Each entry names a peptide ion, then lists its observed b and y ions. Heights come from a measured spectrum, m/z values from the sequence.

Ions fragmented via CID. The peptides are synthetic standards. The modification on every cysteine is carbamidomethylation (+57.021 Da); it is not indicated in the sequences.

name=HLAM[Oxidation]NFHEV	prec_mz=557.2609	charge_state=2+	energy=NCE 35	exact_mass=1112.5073
m/z (Th) | Int. | assignment
---: | ---: | ---:
235.1150 | 0.003 | b4^2+
247.1288 | 0.012 | y2
251.1503 | 0.295 | b2
266.1317 | 0.005 | y4^2+
292.1365 | 0.003 | b5^2+
322.1874 | 0.025 | b3
323.1532 | 0.035 | y5^2+
365.6707 | 0.007 | b6^2+
384.1878 | 0.063 | y3
432.1895 | 0.001 | y7^2+
434.2001 | 0.289 | b7^2+
469.2228 | 0.026 | b4
488.7315 | 0.021 | y8^2+
498.7214 | 1.000 | b8^2+
531.2562 | 0.030 | y4
583.2657 | 0.018 | b5
645.2991 | 0.027 | y5
730.3341 | 0.125 | b6
792.3345 | 0.040 | y6
863.3716 | 0.415 | y7
867.3930 | 0.090 | b7
976.4557 | 0.081 | y8
996.4356 | 0.003 | b8
//

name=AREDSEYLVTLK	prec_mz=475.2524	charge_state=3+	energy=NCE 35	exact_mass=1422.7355
m/z (Th) | Int. | assignment
---: | ---: | ---:
147.1128 | 0.017 | y1
179.0977 | 0.001 | b3^2+
181.1259 | 0.008 | y3^2+
228.1455 | 0.039 | b2
230.6601 | 0.017 | y4^2+
236.6112 | 0.003 | b4^2+
260.1969 | 0.042 | y2
280.1272 | 0.043 | b5^2+
287.2021 | 0.124 | y5^2+
344.6485 | 0.430 | b6^2+
357.1881 | 0.023 | b3
361.2445 | 0.298 | y3
368.7338 | 0.687 | y6^2+
426.1801 | 0.458 | b7^2+
433.2551 | 0.044 | y7^2+
460.3130 | 1.000 | y4
472.2150 | 0.001 | b4
482.7222 | 0.133 | b8^2+
532.2563 | 0.182 | b9^2+
534.2846 | 0.004 | y9^2+
559.2471 | 0.128 | b5
573.3970 | 0.688 | y5
582.7802 | 0.085 | b10^2+
598.8059 | 0.003 | y10^2+
639.3223 | 0.029 | b11^2+
688.2897 | 0.490 | b6
736.4603 | 0.586 | y6
851.3530 | 0.220 | b7
865.5029 | 0.024 | y7
952.5350 | 0.001 | y8
964.4371 | 0.041 | b8
1063.5055 | 0.001 | b9
1067.5619 | 0.001 | y9
1164.5531 | 0.001 | b10
//

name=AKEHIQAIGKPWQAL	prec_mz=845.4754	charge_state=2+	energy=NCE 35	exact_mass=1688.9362
m/z (Th) | Int. | assignment
---: | ---: | ---:
329.1819 | 0.019 | b3
331.1976 | 0.034 | y3
400.2267 | 0.010 | y7^2+
446.2560 | 0.005 | b8^2+
466.2408 | 0.092 | b4
492.2873 | 0.003 | y9^2+
517.2769 | 0.054 | y4
556.3166 | 0.012 | y10^2+
579.3250 | 0.354 | b5
587.3406 | 0.025 | b11^2+
614.3297 | 0.685 | y5
680.3802 | 0.120 | b12^2+
681.3881 | 0.262 | y12^2+
707.3835 | 0.245 | b6
742.4246 | 0.183 | y6
744.4095 | 0.720 | b13^2+
745.9094 | 0.124 | y13^2+
778.4206 | 0.314 | b7
779.9281 | 0.627 | b14^2+
799.4461 | 0.889 | y7
809.9568 | 0.113 | y14^2+
891.5047 | 1.000 | b8
912.5302 | 0.320 | y8
948.5261 | 0.210 | b9
983.5673 | 0.365 | y9
1076.6211 | 0.833 | b10
1111.6259 | 0.309 | y10
1173.6738 | 0.030 | b11
1224.7100 | 0.189 | y11
1359.7532 | 0.112 | b12
1361.7688 | 0.080 | y12
1487.8118 | 0.011 | b13
1490.8114 | 0.012 | y13
//

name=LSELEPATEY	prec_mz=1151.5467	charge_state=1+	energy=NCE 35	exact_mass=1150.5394
m/z (Th) | Int. | assignment
---: | ---: | ---:
330.1660 | 0.004 | b3
412.1714 | 0.020 | y3
443.2500 | 0.006 | b4
483.2086 | 0.007 | y4
572.2926 | 0.040 | b5
580.2613 | 1.000 | y5
669.3454 | 0.011 | b6
709.3039 | 0.060 | y6
740.3825 | 0.098 | b7
822.3880 | 0.031 | y7
841.4302 | 0.194 | b8
951.4305 | 0.032 | y8
970.4728 | 0.590 | b9
1038.4626 | 0.006 | y9
//

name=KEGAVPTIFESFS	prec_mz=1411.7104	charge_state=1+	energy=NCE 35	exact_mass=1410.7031
m/z (Th) | Int. | assignment
---: | ---: | ---:
469.1929 | 0.007 | y4
485.2718 | 0.101 | b5
582.3246 | 0.019 | b6
616.2613 | 0.037 | y5
683.3723 | 0.074 | b7
729.3454 | 0.026 | y6
796.4564 | 0.459 | b8
830.3931 | 0.021 | y7
927.4458 | 0.960 | y8
943.5247 | 0.272 | b9
1026.5143 | 0.112 | y9
1072.5674 | 0.519 | b10
1097.5514 | 0.011 | y10
1154.5729 | 0.079 | y11
1159.5994 | 0.287 | b11
1283.6154 | 0.092 | y12
1306.6677 | 1.000 | b12
//

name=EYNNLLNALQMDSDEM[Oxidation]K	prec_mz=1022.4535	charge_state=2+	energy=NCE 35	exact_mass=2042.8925
m/z (Th) | Int. | assignment
---: | ---: | ---:
294.1482 | 0.011 | y2
407.1561 | 0.006 | b3
423.1908 | 0.038 | y3
500.1915 | 0.004 | y8^2+
521.1990 | 0.022 | b4
538.2177 | 0.073 | y4
625.2498 | 0.240 | y5
634.2831 | 0.157 | b5
649.2736 | 0.001 | y11^2+
705.8156 | 0.012 | y12^2+
740.2767 | 0.425 | y6
747.3672 | 0.127 | b6
762.3577 | 0.009 | y13^2+
819.3791 | 0.024 | y14^2+
861.4101 | 0.077 | b7
871.3172 | 0.736 | y7
876.4006 | 0.107 | y15^2+
932.4472 | 0.136 | b8
957.9323 | 0.017 | y16^2+
999.3758 | 0.753 | y8
1045.5312 | 0.126 | b9
1112.4598 | 0.606 | y9
1173.5898 | 0.181 | b10
1183.4969 | 0.519 | y10
1297.5399 | 1.000 | y11
1304.6304 | 0.131 | b11
1410.6239 | 0.592 | y12
1419.6573 | 0.111 | b12
1506.6893 | 0.051 | b13
1523.7080 | 0.092 | y13
1621.7163 | 0.046 | b14
1637.7510 | 0.043 | y14
1750.7589 | 0.028 | b15
1751.7938 | 0.022 | y15
1897.7943 | 0.018 | b16
//

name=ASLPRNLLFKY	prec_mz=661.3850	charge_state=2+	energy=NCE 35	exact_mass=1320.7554
m/z (Th) | Int. | assignment
---: | ---: | ---:
272.1605 | 0.002 | b3
310.1761 | 0.142 | y2
320.1823 | 0.002 | b6^2+
342.2100 | 0.005 | y5^2+
369.2133 | 0.001 | b4
376.7243 | 0.005 | b7^2+
399.2314 | 0.009 | y6^2+
433.2664 | 0.012 | b8^2+
457.2445 | 0.120 | y3
506.8005 | 0.023 | b9^2+
525.8083 | 0.120 | y8^2+
570.3286 | 0.118 | y4
570.8480 | 0.131 | b10^2+
582.3504 | 0.036 | y9^2+
625.8664 | 0.031 | y10^2+
639.3573 | 0.082 | b6
683.4127 | 0.010 | y5
752.4413 | 0.105 | b7
797.4556 | 0.015 | y6
865.5254 | 0.726 | b8
953.5567 | 0.004 | y7
1012.5938 | 1.000 | b9
1050.6095 | 0.070 | y8
1140.6888 | 0.040 | b10
1163.6935 | 0.003 | y9
//

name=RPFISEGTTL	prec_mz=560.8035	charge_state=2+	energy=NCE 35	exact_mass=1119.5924
m/z (Th) | Int. | assignment
---: | ---: | ---:
233.1496 | 0.408 | y2
254.1611 | 0.122 | b2
301.1765 | 0.007 | b5^2+
334.1973 | 0.036 | y3
391.2187 | 0.031 | y4
394.2085 | 0.042 | b7^2+
401.2296 | 0.105 | b3
444.7323 | 0.179 | b8^2+
495.2562 | 1.000 | b9^2+
514.3137 | 0.520 | b4
520.2613 | 0.156 | y5
601.3456 | 0.155 | b5
607.2933 | 0.324 | y6
720.3774 | 0.044 | y7
730.3882 | 0.222 | b6
787.4097 | 0.102 | b7
867.4458 | 0.101 | y8
888.4574 | 0.820 | b8
964.4986 | 0.002 | y9
989.5051 | 0.348 | b9
//

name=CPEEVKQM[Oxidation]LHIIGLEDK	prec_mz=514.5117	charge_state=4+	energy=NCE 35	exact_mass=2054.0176
m/z (Th) | Int. | assignment
---: | ---: | ---:
147.1128 | 0.018 | y1
196.0948 | 0.006 | y3^2+
258.0907 | 0.047 | b2
262.1397 | 0.322 | y2
281.1476 | 0.011 | y5^2+
337.6896 | 0.043 | y6^2+
346.5378 | 0.014 | y9^3+
372.1733 | 0.022 | b6^2+
387.1333 | 0.124 | b3
391.1823 | 0.055 | y3
394.2316 | 0.064 | y7^2+
395.5497 | 0.043 | y10^3+
423.5302 | 0.182 | b10^3+
436.2025 | 0.039 | b7^2+
438.2358 | 0.051 | y11^3+
461.2249 | 0.172 | b11^3+
480.9341 | 0.296 | y12^3+
498.9196 | 1.000 | b12^3+
504.2664 | 0.108 | y4
509.7202 | 0.008 | b8^2+
516.1759 | 0.002 | b4
519.3031 | 0.015 | y9^2+
555.6215 | 0.088 | b14^3+
556.9711 | 0.098 | y14^3+
561.2878 | 0.572 | y5
566.2623 | 0.022 | b9^2+
592.8208 | 0.329 | y10^2+
598.6357 | 0.364 | b15^3+
599.9854 | 0.330 | y15^3+
615.2443 | 0.930 | b5
632.3363 | 0.697 | y16^3+
634.7917 | 0.402 | b10^2+
656.8501 | 0.220 | y11^2+
674.3719 | 0.443 | y6
691.3338 | 0.263 | b11^2+
720.8976 | 0.041 | y12^2+
743.3392 | 0.158 | b6
747.8758 | 0.034 | b12^2+
770.4318 | 0.035 | y13^2+
776.3865 | 0.137 | b13^2+
787.4560 | 0.094 | y7
832.9286 | 0.162 | b14^2+
834.9531 | 0.038 | y14^2+
871.3978 | 0.015 | b7
897.4499 | 0.039 | b15^2+
899.4744 | 0.017 | y15^2+
924.5149 | 0.012 | y8
948.0008 | 0.003 | y16^2+
954.9633 | 0.001 | b16^2+
1018.4332 | 0.001 | b8
1037.5990 | 0.005 | y9
1131.5173 | 0.004 | b9
1184.6344 | 0.001 | y10
1312.6930 | 0.001 | y11
//

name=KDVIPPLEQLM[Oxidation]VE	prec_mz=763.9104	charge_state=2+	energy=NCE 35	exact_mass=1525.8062
m/z (Th) | Int. | assignment
---: | ---: | ---:
244.1292 | 0.060 | b2
247.1288 | 0.012 | y2
343.1976 | 0.010 | b3
394.1642 | 0.010 | y3
456.2816 | 0.508 | b4
507.2483 | 0.010 | y4
553.3344 | 0.018 | b5
567.3319 | 0.003 | b10^2+
635.3069 | 0.016 | y5
640.8496 | 0.040 | b11^2+
650.3872 | 0.006 | b6
690.3838 | 0.138 | b12^2+
877.4335 | 0.002 | y7
892.5139 | 0.025 | b8
974.4863 | 0.030 | y8
1020.5724 | 0.014 | b9
1071.5391 | 1.000 | y9
1133.6565 | 0.020 | b10
1184.6232 | 0.012 | y10
1280.6919 | 0.038 | b11
1283.6915 | 0.001 | y11
1379.7603 | 0.001 | b12
1398.7185 | 0.001 | y12
//

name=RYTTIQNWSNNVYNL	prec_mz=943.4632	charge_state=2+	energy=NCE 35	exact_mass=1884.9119
m/z (Th) | Int. | assignment
---: | ---: | ---:
320.1717 | 0.034 | b2
409.2082 | 0.316 | y3
421.2194 | 0.042 | b3
439.2299 | 0.009 | b7^2+
508.2766 | 0.064 | y4
522.2671 | 0.081 | b4
532.2696 | 0.006 | b8^2+
622.3195 | 0.067 | y5
635.3511 | 0.579 | b5
689.8286 | 0.143 | b11^2+
736.3624 | 0.093 | y6
739.3628 | 1.000 | b12^2+
763.4097 | 0.584 | b6
820.8944 | 0.517 | b13^2+
823.3945 | 0.375 | y7
877.4526 | 0.751 | b7
877.9159 | 0.751 | b14^2+
1009.4738 | 0.206 | y8
1063.5320 | 0.941 | b8
1123.5167 | 0.248 | y9
1150.5640 | 0.241 | b9
1251.5753 | 0.365 | y10
1264.6069 | 0.206 | b10
1364.6593 | 0.046 | y11
1378.6498 | 0.175 | b11
1465.7070 | 0.036 | y12
1477.7183 | 0.892 | b12
1566.7546 | 0.021 | y13
1640.7816 | 0.236 | b13
1729.8180 | 0.002 | y14
//

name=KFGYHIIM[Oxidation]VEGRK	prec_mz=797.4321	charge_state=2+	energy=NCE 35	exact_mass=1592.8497
m/z (Th) | Int. | assignment
---: | ---: | ---:
276.1707 | 0.007 | b2
303.2139 | 0.002 | y2
333.1921 | 0.004 | b3
360.2354 | 0.067 | y3
368.1945 | 0.006 | y6^2+
424.7366 | 0.001 | y7^2+
430.2449 | 0.001 | b7^2+
481.2786 | 0.004 | y8^2+
489.2780 | 0.036 | y4
496.2554 | 0.040 | b4
503.7626 | 0.001 | b8^2+
549.8080 | 0.027 | y9^2+
553.2968 | 0.001 | b9^2+
588.3464 | 0.036 | y5
617.8181 | 0.005 | b10^2+
631.3397 | 0.012 | y10^2+
633.3143 | 0.075 | b5
646.3288 | 0.004 | b11^2+
659.8505 | 0.132 | y11^2+
724.3794 | 0.167 | b12^2+
733.3846 | 1.000 | y12^2+
735.3818 | 0.072 | y6
746.3984 | 0.128 | b6
848.4658 | 0.133 | y7
859.4825 | 0.086 | b7
961.5499 | 0.092 | y8
1006.5179 | 0.023 | b8
1098.6088 | 0.111 | y9
1105.5863 | 0.025 | b9
1234.6289 | 0.081 | b10
1261.6721 | 0.012 | y10
1291.6504 | 0.004 | b11
1318.6936 | 0.032 | y11
1447.7515 | 0.004 | b12
1465.7621 | 0.013 | y12
//

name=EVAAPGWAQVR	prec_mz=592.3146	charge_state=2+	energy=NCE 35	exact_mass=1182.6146
m/z (Th) | Int. | assignment
---: | ---: | ---:
175.1190 | 0.386 | y1
229.1183 | 0.122 | b2
274.1874 | 0.100 | y2
300.1554 | 0.208 | b3
330.1848 | 0.077 | y5^2+
371.1925 | 0.228 | b4
402.2459 | 0.177 | y3
407.2219 | 0.752 | y7^2+
468.2453 | 0.083 | b5
473.2831 | 0.320 | y4
478.2591 | 0.321 | y9^2+
525.2667 | 0.080 | b6
659.3624 | 0.201 | y5
711.3461 | 0.149 | b7
716.3839 | 0.202 | y6
782.3832 | 0.135 | b8
813.4366 | 1.000 | y7
884.4737 | 0.128 | y8
910.4418 | 0.035 | b9
955.5108 | 0.105 | y9
1009.5101 | 0.098 | b10
1054.5792 | 0.017 | y10
//

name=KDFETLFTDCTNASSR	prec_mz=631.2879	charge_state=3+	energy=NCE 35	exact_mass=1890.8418
m/z (Th) | Int. | assignment
---: | ---: | ---:
196.1024 | 0.009 | b3^2+
244.1292 | 0.076 | b2
262.1510 | 0.190 | y2
267.6352 | 0.035 | y5^2+
311.1476 | 0.017 | b5^2+
318.1590 | 0.033 | y6^2+
349.1830 | 0.502 | y3
367.6896 | 0.029 | b6^2+
391.1976 | 0.043 | b3
398.1743 | 0.235 | y7^2+
420.2201 | 0.515 | y4
441.2238 | 0.143 | b7^2+
455.6878 | 0.119 | y8^2+
491.7477 | 0.111 | b8^2+
506.2116 | 0.588 | y9^2+
520.2402 | 0.148 | b4
534.2631 | 0.689 | y5
549.2611 | 0.379 | b9^2+
579.7458 | 0.819 | y10^2+
621.2878 | 0.335 | b5
635.3107 | 0.161 | y6
636.2879 | 0.074 | y11^2+
679.8003 | 0.380 | b11^2+
686.8117 | 0.148 | y12^2+
734.3719 | 0.803 | b6
736.8218 | 0.288 | b12^2+
751.3330 | 0.070 | y13^2+
772.3403 | 0.643 | b13^2+
795.3414 | 0.429 | y7
815.8563 | 0.354 | b14^2+
824.8672 | 0.129 | y14^2+
859.3723 | 0.046 | b15^2+
881.4404 | 1.000 | b7
882.3807 | 0.603 | y15^2+
910.3683 | 0.315 | y8
982.4880 | 0.150 | b8
1011.4160 | 0.271 | y9
1097.5150 | 0.161 | b9
1257.5457 | 0.051 | b10
1358.5933 | 0.030 | b11
//